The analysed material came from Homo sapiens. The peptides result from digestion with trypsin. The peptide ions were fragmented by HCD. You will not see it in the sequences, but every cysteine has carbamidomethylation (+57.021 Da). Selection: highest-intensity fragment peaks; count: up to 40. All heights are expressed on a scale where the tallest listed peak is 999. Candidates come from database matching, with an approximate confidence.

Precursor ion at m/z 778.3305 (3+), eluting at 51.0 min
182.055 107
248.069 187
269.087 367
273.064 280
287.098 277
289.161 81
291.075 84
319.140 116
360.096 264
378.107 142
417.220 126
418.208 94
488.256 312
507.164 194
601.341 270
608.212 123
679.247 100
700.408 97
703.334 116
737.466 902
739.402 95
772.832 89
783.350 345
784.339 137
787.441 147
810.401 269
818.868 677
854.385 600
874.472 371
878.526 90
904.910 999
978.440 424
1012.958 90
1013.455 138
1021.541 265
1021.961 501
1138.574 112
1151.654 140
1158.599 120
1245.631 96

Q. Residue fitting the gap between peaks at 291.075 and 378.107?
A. The observed gap, 87.032, agrees with the residue mass of serine (S), 87.032.

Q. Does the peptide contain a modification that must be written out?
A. Affirmative: carbamylation on the N-terminus.

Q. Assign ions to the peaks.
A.
ion	m/z
y2 +NR	289.161
y3 +Q	417.220
y4 +A	488.256
y5 +L	601.341
y6 +V	700.408
y7 +S	787.441
y8 +S	874.472
y9 +F	1021.541
y10 +H	1158.599
y11 +S	1245.631
y12^2+ +C	703.334
y13^2+ +C	783.350
y14^2+ +A	818.868
y15^2+ +A	854.385
y16^2+ +T	904.910
y17^2+ +F	978.440
y18^2+ +S	1021.961
b2 +[Carbamyl]-SC	291.075
b3 +S	378.107
y18-18^2+	1012.958
y18-17^2+	1013.455
b2-18	273.064
b3-18	360.096
b4-18	507.164
b5-18	608.212
b6-18	679.247
internal CS	248.069

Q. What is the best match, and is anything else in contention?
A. [Carbamyl]-SCSFTAACCSHFSSVLAQNR - 0.99